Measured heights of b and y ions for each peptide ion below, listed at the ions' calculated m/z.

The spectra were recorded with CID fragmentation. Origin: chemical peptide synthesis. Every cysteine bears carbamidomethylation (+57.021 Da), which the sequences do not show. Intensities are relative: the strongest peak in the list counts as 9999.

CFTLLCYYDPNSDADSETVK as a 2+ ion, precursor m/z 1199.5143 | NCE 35
409.154 <300> <b3>
476.271 <300> <y4>
522.238 <400> <b4>
533.238 <200> <y10(2+)>
563.304 <700> <y5>
635.322 <800> <b5>
678.330 <400> <y6>
749.368 <700> <y7>
795.353 <800> <b6>
864.395 <700> <y8>
882.357 <300> <y15(2+)>
938.899 <400> <y16(2+)>
951.427 <1000> <y9>
958.416 <1100> <b7>
995.441 <300> <y17(2+)>
1045.965 <300> <y18(2+)>
1065.469 <2400> <y10>
1119.499 <300> <y19(2+)>
1121.479 <1899> <b8>
1162.522 <9999> <y11>
1236.506 <2700> <b9>
1277.549 <6201> <y12>
1440.613 <3899> <y13>
1447.602 <300> <b11>
1534.634 <200> <b12>
1603.676 <2900> <y14>
1649.661 <300> <b13>
1720.698 <200> <b14>
1763.707 <3100> <y15>
1835.725 <200> <b15>
1876.791 <1000> <y16>
1989.875 <300> <y17>

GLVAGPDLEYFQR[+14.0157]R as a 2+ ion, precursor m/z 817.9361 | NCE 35
270.181 <500> <b3>
341.218 <400> <b4>
398.240 <200> <b5>
473.294 <100> <y3>
495.293 <200> <b6>
513.280 <9999> <y7(2+)>
570.793 <100> <y8(2+)>
610.320 <700> <b7>
619.320 <1000> <y9(2+)>
620.363 <300> <y4>
647.831 <1200> <y10(2+)>
683.349 <1400> <y11(2+)>
723.404 <500> <b8>
732.883 <400> <y12(2+)>
783.426 <1500> <y5>
789.425 <1100> <y13(2+)>
852.446 <600> <b9>
912.469 <200> <y6>
1015.509 <100> <b10>
1025.553 <1899> <y7>
1162.578 <100> <b11>
1237.632 <200> <y9>
1294.654 <200> <y10>
1460.753 <800> <b13>

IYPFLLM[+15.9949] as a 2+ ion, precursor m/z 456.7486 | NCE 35
166.053 <3708> <y1>
277.155 <4719> <b2>
279.137 <7304> <y2>
374.207 <899> <b3>
392.221 <1011> <y3>
521.276 <1124> <b4>
539.290 <562> <y4>
634.360 <7192> <b5>
636.343 <9999> <y5>
747.444 <4943> <b6>
799.406 <337> <y6>

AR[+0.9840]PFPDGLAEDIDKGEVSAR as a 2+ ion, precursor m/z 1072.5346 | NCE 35
432.257 <200> <y4>
618.321 <300> <y6>
642.317 <200> <b12(2+)>
730.373 <500> <y14(2+)>
746.416 <1400> <y7>
836.413 <1899> <y16(2+)>
861.442 <200> <y8>
909.947 <200> <y17(2+)>
926.473 <100> <b9>
949.960 <600> <b18(2+)>
958.473 <9999> <y18(2+)>
974.527 <600> <y9>
1037.016 <1000> <y19(2+)>
1055.516 <1300> <b10>
1089.553 <300> <y10>
1170.543 <400> <b11>
1218.596 <200> <y11>
1289.633 <500> <y12>
1398.654 <200> <b13>
1459.739 <1899> <y14>
1671.818 <700> <y16>
1915.940 <200> <y18>

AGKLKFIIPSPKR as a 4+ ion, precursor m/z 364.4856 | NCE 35
129.066 <2077> <b2>
175.119 <519> <y1>
185.626 <390> <b4(2+)>
200.637 <909> <y3(2+)>
233.150 <2856> <y6(3+)>
244.153 <260> <y4(2+)>
249.674 <2597> <b5(2+)>
253.502 <130> <b7(3+)>
257.161 <779> <b3>
270.845 <390> <y7(3+)>
291.197 <130> <b8(3+)>
292.679 <5322> <y5(2+)>
303.214 <390> <y2>
319.868 <7143> <y8(3+)>
323.208 <5322> <b6(2+)>
349.221 <9999> <y6(2+)>
352.559 <779> <b10(3+)>
370.245 <2727> <b4>
379.750 <1428> <b7(2+)>
400.267 <3506> <y3>
405.763 <3896> <y7(2+)>
427.608 <2467> <b12(3+)>
436.292 <2597> <b8(2+)>
442.959 <2597> <y11(3+)>
461.966 <8051> <y12(3+)>
479.298 <3506> <y8(2+)>
484.818 <649> <b9(2+)>
487.299 <519> <y4>
498.340 <4934> <b5>
528.334 <519> <b10(2+)>
543.345 <390> <y9(2+)>
584.352 <4416> <y5>
599.887 <390> <y10(2+)>
645.408 <260> <b6>
697.436 <390> <y6>
758.492 <130> <b7>

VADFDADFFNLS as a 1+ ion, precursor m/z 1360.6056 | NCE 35
619.272 <200> <b6>
734.299 <400> <b7>
813.378 <100> <y7>
881.368 <1000> <b8>
1028.436 <1999> <b9>
1142.479 <1700> <b10>
1190.500 <100> <y10>
1255.563 <9999> <b11>